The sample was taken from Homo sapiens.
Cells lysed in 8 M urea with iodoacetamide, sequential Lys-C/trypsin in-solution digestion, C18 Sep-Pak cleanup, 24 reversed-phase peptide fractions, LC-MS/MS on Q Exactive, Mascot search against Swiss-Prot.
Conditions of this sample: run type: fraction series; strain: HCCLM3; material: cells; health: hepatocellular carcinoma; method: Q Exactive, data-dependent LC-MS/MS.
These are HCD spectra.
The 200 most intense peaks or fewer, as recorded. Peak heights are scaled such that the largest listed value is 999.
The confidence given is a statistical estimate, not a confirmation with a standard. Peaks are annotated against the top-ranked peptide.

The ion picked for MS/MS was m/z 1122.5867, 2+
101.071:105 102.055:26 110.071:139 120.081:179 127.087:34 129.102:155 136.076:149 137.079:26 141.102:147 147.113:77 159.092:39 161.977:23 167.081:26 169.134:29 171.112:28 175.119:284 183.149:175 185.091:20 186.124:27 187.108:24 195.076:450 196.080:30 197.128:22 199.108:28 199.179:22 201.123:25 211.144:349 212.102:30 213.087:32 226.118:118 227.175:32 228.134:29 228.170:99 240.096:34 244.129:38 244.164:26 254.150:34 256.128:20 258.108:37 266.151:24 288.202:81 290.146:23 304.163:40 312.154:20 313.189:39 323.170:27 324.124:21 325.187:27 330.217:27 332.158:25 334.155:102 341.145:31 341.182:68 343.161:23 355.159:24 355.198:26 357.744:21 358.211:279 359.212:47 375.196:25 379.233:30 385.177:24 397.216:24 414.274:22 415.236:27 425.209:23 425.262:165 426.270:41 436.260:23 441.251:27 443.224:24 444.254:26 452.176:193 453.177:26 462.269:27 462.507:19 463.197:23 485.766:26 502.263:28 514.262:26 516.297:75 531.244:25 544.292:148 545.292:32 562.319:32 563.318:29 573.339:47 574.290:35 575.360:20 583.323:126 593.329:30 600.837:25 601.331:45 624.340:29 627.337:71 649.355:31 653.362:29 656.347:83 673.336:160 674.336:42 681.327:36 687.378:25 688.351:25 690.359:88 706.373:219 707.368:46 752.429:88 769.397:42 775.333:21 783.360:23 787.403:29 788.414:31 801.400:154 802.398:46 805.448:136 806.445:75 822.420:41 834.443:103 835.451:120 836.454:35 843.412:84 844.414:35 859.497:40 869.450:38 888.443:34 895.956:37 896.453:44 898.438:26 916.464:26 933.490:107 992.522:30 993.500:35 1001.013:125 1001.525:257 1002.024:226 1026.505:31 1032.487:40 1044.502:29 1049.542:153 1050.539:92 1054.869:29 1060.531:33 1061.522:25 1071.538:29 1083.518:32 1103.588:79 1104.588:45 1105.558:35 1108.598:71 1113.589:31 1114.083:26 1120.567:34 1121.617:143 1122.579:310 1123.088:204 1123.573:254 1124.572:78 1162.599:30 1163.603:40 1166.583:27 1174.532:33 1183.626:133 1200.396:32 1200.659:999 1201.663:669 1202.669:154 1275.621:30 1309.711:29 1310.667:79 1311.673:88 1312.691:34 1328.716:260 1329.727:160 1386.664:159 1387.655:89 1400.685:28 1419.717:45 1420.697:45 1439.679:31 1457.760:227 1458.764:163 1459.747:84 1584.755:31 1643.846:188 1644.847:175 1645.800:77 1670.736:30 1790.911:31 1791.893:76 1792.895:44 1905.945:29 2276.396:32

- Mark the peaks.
  - y(1) +R, 175.119
- y(2) +L, 288.202
- y(3) +H, 425.262
- y(4) +H, 562.319
- y(5) +S, 649.355
- y(6) +G, 706.373
- y(7) +V, 805.448
- y(11), 1200.659
- y(11)++, 600.837
- y(12) +Q, 1328.716
- y(13) +E, 1457.760
- y(14) +W, 1643.846
- y(14)++, 822.420
- y(15) +F, 1790.911
- y(15)++, 895.956
- b(3) +GSV, 244.129
- b(4) +P, 341.182
- b(6) +LF, 601.331
- b(8) +WE, 916.464
- b(12), 1311.673
- y(7)-NH3, 788.414
- y(11)-NH3, 1183.626
- y(12)-NH3++, 656.347
- y(17)-NH3++, 992.522
- b(3)-H2O, 226.118
- b(4)-H2O, 323.170
- b(5)-H2O, 436.260
- b(6)-H2O, 583.323
- b(7)-H2O, 769.397
- b(8)-H2O, 898.438
- b(9)-H2O, 1026.505
- a(4), 313.189
- a(6), 573.339
- precursor-H2O++, 1113.589
- precursor++, 1122.579
- int VP-CO, 169.134
- int GL, 171.112
- int PL-CO, 183.149
- int SV, 187.108
- int VP, 197.128
- int PL, 211.144
- int QV, 228.134
- int EQ-H2O, 240.096
- int EQ, 258.108
- int FW, 334.155
- int EQP, 355.159
- int PLF, 358.211
- int FWE, 463.197
- int PLFW, 544.292
- int PLFWE, 673.336
- Imm-Q, 101.071
- Imm-E, 102.055
- Imm-H, 110.071
- Imm-F, 120.081
- Imm-W, 159.092
- int PLF iso1, 359.212
- int PLFW iso1, 545.292
- int PLFWE iso1, 674.336
- y(7) iso1, 806.445
- y(15)++ iso1, 896.453
- precursor-H2O++ iso1, 1114.083
- precursor++ iso1, 1123.088
- y(11) iso1, 1201.663
- y(11) iso2, 1202.669
- y(12) iso1, 1329.727
- y(13) iso1, 1458.764
- y(14) iso1, 1644.847

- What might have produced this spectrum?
  GSVPLFWEQPGLQVGSHHLR
P(correct): 99%

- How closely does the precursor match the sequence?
  The mass error is -0.5 ppm, as the calculated m/z is 1122.5873.